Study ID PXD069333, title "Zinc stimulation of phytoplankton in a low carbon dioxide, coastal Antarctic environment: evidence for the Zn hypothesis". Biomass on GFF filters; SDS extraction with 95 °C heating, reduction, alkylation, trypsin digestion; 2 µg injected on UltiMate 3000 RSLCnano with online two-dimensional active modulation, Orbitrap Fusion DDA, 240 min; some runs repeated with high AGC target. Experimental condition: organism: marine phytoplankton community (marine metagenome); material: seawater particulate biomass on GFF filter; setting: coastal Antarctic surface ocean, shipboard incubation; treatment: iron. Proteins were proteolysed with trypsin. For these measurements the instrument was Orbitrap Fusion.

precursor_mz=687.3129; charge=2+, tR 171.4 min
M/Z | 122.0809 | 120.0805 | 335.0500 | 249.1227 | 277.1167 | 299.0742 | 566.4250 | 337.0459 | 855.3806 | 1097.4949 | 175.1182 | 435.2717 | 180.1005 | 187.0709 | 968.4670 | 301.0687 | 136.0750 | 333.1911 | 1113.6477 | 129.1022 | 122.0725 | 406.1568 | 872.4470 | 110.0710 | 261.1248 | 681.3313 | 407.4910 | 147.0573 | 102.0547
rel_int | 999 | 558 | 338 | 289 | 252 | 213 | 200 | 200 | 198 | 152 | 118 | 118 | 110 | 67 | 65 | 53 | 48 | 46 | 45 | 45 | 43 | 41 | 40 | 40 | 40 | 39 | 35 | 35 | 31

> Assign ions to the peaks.
175.12 y1 +R, 435.27 y3 +LF, 681.33 y5 +MD, 855.38 y6 +C[Propionamide], 968.47 y7 +L, 1097.49 y8 +E, 277.12 b2 +FE, 406.16 b3 +E, 249.12 a2, 102.05 immonium E, 120.08 immonium F

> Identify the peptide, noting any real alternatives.
FEELC[Propionamide]MDLFR
Chance of being right: 90%

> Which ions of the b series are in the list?
b2 and b3.